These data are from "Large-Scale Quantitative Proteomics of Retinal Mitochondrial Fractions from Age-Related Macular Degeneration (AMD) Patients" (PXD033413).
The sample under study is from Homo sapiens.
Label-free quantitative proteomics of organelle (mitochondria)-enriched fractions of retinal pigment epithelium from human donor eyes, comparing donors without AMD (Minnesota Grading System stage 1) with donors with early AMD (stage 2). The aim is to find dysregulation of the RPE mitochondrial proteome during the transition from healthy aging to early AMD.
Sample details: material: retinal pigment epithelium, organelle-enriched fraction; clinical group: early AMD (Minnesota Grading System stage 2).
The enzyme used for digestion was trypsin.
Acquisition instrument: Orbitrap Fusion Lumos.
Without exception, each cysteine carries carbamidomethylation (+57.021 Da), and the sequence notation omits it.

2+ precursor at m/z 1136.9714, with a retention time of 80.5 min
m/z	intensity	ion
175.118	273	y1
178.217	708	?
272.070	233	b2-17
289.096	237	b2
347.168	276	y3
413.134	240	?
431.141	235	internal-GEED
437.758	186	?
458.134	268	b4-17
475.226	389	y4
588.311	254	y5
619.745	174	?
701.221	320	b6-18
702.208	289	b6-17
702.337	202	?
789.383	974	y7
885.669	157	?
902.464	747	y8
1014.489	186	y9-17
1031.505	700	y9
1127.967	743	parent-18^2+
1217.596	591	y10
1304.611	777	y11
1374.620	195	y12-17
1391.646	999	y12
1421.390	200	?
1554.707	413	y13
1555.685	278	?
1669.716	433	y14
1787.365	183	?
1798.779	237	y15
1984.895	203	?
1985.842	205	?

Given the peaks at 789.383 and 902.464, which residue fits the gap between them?
Between the peaks lies a gap of 113.081, matching leucine or isoleucine (L/I), for which the residue mass is 113.084.

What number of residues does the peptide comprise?
19 residues long.

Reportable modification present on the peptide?
No, none.

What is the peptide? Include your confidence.
QCGEEDYSSWELSNLQGDR 0.99

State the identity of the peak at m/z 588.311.
The peak at m/z 588.311 is the ion y5, which here means the last 5 residues (LQGDR), charge 1+.

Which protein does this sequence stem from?
VPS10 domain-containing receptor SorCS2 (SORCS2, Q96PQ0), residues 648 to 666.